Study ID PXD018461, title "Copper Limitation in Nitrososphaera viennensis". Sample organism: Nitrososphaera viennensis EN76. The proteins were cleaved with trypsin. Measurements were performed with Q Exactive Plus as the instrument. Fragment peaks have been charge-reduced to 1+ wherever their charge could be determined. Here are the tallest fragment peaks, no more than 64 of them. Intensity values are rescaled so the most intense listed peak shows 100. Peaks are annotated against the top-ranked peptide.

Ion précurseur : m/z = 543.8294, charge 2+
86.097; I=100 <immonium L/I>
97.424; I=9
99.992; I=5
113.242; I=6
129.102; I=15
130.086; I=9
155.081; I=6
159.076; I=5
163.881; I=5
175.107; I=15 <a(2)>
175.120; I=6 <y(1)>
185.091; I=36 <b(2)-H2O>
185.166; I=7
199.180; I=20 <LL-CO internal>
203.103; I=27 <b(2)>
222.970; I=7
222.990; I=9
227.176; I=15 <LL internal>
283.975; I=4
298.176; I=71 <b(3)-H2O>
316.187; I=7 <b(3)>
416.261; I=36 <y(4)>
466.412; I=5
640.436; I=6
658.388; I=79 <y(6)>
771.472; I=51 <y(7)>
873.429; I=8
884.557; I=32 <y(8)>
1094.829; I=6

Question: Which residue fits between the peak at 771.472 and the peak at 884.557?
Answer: The peaks are 113.085 apart, matching leucine or isoleucine (L/I) with residue mass 113.084.

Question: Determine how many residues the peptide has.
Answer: Number of residues: 10.

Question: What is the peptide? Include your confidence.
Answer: TTLLLEGALR
ID confidence: 99%

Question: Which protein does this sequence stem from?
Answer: Putative signal transduction protein with CBS domains (NVIE_006340, A0A060HDR3), residues 145 to 154.

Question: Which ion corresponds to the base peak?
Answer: The identity of the m/z 86.097 peak is immonium L/I: the immonium ion of leucine or isoleucine.

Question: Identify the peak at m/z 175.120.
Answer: Peak at m/z 175.120, assigned y(1): the last residue (R), charge 1+.

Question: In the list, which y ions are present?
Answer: y1, y4, y6, y7 and y8.